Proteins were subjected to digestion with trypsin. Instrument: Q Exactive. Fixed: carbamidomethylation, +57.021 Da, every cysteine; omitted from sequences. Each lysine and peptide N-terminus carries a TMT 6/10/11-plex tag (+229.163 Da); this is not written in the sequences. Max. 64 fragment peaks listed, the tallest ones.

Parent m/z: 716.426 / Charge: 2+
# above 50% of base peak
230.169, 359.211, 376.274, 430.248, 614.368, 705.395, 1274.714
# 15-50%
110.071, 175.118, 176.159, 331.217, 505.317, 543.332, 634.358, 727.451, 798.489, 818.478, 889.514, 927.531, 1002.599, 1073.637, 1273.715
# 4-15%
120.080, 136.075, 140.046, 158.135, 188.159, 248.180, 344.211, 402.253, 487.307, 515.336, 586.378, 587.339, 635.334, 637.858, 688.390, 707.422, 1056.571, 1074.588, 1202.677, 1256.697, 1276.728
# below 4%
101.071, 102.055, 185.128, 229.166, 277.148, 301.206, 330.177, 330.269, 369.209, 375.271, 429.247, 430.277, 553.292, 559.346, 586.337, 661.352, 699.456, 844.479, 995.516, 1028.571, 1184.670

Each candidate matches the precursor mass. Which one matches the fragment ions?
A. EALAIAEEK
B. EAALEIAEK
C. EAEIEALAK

A
Matched b and y ions stand at 16 for A, 10 for B and 6 for C.

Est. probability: 0.99
Ions assigned:
E immonium	102.06
AL internal	185.13
whole tag	230.17
a1+	331.22
b1+	359.21
y1+	376.27
a2+	402.25
b2+	430.25
y2-H2O+	487.31
y2+	505.32
a3+	515.34
b3+	543.33
a4+	586.38
b4+	614.37
y3+	634.36
a5+	699.46
y4+	705.40
p-H2O++	707.42
b5+	727.45
b6+	798.49
y5+	818.48
y6+	889.51
b7+	927.53
y7+	1002.60
b8+	1056.57
y8+	1073.64